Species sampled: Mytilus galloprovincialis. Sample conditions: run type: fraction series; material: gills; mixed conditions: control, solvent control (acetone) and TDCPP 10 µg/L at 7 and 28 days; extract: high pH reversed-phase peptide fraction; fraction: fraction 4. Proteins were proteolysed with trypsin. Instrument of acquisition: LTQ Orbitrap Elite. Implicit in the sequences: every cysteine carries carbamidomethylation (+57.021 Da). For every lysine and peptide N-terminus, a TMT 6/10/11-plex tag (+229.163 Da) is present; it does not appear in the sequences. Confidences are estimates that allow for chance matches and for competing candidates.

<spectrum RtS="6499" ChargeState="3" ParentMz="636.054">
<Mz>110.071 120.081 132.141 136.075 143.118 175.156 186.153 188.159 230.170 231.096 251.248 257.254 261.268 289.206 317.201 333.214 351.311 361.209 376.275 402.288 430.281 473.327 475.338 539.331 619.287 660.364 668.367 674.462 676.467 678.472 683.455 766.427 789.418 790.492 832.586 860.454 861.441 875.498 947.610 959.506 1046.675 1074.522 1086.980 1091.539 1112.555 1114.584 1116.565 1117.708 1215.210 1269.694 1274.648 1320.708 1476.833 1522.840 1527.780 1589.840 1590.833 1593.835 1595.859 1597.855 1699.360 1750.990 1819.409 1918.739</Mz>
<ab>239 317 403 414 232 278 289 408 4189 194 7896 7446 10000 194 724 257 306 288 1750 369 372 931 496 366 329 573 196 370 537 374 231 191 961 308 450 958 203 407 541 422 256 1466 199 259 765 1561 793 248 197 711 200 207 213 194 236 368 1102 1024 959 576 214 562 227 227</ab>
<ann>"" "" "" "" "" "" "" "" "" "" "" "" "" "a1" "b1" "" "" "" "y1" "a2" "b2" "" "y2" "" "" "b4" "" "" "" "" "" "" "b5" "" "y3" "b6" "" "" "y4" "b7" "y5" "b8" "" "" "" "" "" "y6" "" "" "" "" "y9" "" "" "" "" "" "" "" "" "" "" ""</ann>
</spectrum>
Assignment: SITEEAVDKVK
Confidence in the match: good, 90%
Modifications: only the fixed ones; Formula: C76[13C]12H151N16[15N]3O26; Intensity explained: 17%; Measured neutral mass: 1905.140 Da; Order not shown by the fragments: T3-E4